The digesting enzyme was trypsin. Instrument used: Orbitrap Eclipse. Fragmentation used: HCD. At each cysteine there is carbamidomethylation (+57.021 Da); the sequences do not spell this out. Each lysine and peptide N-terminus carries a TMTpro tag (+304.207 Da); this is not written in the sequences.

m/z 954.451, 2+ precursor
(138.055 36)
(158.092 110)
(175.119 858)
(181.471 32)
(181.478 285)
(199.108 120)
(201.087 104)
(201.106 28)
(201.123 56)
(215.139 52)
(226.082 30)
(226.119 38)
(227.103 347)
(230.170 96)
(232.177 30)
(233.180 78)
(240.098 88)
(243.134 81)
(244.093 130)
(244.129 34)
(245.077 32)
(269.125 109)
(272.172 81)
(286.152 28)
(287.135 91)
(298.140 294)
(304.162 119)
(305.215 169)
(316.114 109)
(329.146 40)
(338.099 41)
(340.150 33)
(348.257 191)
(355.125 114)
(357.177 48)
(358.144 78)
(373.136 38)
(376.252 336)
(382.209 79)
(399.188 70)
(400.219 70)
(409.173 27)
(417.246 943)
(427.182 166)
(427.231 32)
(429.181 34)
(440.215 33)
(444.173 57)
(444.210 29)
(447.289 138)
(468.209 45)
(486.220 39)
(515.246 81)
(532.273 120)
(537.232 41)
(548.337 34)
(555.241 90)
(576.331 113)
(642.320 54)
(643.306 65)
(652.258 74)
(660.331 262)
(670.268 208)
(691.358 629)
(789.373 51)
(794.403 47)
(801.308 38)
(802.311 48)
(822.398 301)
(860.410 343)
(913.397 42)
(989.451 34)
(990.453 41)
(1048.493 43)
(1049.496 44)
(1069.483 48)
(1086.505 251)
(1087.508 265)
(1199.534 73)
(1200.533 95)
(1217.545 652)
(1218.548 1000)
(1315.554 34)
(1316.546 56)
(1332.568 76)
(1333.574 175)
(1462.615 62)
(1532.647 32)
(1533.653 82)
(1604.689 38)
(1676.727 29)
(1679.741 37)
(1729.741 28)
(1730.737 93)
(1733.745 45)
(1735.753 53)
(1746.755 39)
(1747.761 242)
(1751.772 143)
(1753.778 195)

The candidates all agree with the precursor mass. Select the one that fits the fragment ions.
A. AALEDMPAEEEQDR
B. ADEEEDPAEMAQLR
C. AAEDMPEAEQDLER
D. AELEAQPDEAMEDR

It's C: AAEDMPEAEQDLER.

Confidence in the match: near certain
Peak labels: y3 = 417.246, y1 = 175.119, y10 = 1217.545, b4 = 691.358, int. PE = 227.103, y7 = 860.410, b1 = 376.252, b5 = 822.398, int. PEA = 298.140, y9 M+1 = 1087.508, y5 = 660.331, y9 = 1086.505, int. PEAEQD = 670.268, a1 = 348.257, whole tag = 305.215, int. PEAE = 427.182, b2 = 447.289, int. QD = 244.093, int. PE-CO = 199.108, y4 = 532.273, y2 = 304.162, int. EQD-H2O = 355.125, b3 = 576.331, y1-NH3 = 158.092, int. AED = 316.114, int. AE = 201.087, y10-H2O M+1 = 1200.533, y2-NH3 = 287.135, int. PEAEQ = 555.241, int. LE = 243.134, y4-NH3 = 515.246, int. MPE = 358.144, y11 = 1332.568, y10-H2O = 1199.534, y3-NH3 = 400.219, y5-NH3 = 643.306, int. AEQD = 444.173, y5-H2O = 642.320, int. LE-CO = 215.139, y6 = 789.373, y9-NH3 = 1069.483, int. QDL = 357.177, a5 = 794.403, b7 M+1 = 1049.496, b7 = 1048.493, y8 M+1 = 990.453, int. AEQ = 329.146, y8-H2O 2+ = 486.220, int. EQD = 373.136, a3 = 548.337, y8 = 989.451, int. MPEA = 429.181, y11-NH3 = 1315.554, int. ED = 245.077, y13 = 1532.647, y2-H2O = 286.152